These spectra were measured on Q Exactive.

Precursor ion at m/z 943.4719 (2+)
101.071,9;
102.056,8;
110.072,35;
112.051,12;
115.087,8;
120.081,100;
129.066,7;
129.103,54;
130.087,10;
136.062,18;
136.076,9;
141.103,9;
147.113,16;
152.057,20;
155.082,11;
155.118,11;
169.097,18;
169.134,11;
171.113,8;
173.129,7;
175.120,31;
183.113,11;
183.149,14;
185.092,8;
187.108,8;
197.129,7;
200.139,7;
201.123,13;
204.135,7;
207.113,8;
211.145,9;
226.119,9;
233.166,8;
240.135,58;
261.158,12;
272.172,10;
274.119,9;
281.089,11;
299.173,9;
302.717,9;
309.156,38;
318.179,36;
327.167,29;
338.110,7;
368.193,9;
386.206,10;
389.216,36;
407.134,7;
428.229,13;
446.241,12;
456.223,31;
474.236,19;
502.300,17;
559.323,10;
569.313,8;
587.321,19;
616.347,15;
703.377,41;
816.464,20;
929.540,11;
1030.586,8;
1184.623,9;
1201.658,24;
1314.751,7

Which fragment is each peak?
147.113 y1 +K
204.135 y2 +G
261.158 y3 +G
318.179 y4 +G
389.216 y5 +A
502.300 y6 +L
616.347 y7 +N
703.377 y8 +S
816.464 y9 +I
929.540 y10 +L
1030.586 y11 +T
1201.658 y13 +GN
1314.751 y14 +I
281.089 b2 +S[Phospho]L
338.110 b3 +G
129.103 y1-H2O
130.087 y1-NH3
187.108 y2-NH3
1184.623 y13-NH3
183.113 b2-H3PO4
240.135 b3-H3PO4
327.167 b4-H3PO4
407.134 b4-H2O
474.236 b5-H3PO4
587.321 b6-H3PO4
101.071 int(AG-CO)
129.066 int(AG)
171.113 int(LG)
173.129 int(IS-CO)
201.123 int(IS)
299.173 int(NLA)
386.206 int(IGNT)
120.081 F immonium

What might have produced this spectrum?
{"S[Phospho]LGSFIGNTLISNLAGGGK": "85%", "SLGS[Phospho]FIGNTLISNLAGGGK": "15%"}
The doubt is over which residue is modified.

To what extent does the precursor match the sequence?
Compared with the calculated m/z (943.4746), the error amounts to -2.9 ppm.

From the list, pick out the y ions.
y1, y2, y3, y4, y5, y6, y7, y8, y9, y10, y11, y13 and y14.

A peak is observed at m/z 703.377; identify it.
m/z 703.377 is assigned as y8, that is, the last 8 residues (SNLAGGGK), charge 1+.

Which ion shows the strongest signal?
What appears at m/z 120.081 is F immonium, namely the immonium ion of phenylalanine.